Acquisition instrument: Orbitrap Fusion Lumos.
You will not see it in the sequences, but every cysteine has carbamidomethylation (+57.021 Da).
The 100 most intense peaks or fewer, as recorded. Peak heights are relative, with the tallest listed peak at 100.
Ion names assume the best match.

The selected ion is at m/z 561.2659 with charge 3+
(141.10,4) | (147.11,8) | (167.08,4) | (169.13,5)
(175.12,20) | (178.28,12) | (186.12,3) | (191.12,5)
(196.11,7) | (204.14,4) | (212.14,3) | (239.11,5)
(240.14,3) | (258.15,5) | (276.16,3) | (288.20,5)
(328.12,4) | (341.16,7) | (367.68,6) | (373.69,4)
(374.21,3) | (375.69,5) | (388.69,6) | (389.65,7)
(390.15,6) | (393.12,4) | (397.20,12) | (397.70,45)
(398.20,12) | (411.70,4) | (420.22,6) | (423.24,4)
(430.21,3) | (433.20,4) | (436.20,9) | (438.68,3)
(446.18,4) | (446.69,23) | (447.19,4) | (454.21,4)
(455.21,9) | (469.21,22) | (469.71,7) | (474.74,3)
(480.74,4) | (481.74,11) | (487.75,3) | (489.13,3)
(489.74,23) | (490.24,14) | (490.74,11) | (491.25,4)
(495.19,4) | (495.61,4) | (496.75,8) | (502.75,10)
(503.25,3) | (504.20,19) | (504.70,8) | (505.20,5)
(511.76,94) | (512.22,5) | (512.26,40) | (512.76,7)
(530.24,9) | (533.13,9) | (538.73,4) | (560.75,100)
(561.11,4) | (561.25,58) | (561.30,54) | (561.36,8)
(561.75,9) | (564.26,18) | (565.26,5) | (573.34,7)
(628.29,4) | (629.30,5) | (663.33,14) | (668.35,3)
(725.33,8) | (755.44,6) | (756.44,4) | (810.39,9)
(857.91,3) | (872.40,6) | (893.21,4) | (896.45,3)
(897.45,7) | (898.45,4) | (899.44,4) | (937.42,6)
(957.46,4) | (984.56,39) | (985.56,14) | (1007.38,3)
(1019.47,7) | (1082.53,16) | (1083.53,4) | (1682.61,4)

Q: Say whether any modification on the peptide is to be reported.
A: Yes (oxidation on M3).

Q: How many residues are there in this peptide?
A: A total of 14 residues.

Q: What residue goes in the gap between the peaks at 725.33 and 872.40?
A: The residue mass of phenylalanine (F) is 147.07, which matches the gap of 147.07.

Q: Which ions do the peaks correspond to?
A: b3^2 = 167.08, y1 = 175.12, b2 = 186.12, y3 = 436.20, y4 = 564.26, y4 M+1 = 565.26, y5 = 663.33, b7 = 725.33, y6 = 810.39, b8 = 872.40, y7 = 957.46, b9 = 1019.47

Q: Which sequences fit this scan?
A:
1. GKM[Oxidation]SAYAFFVQTCR (99%)

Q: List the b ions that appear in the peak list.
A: b2, b3, b7, b8 and b9.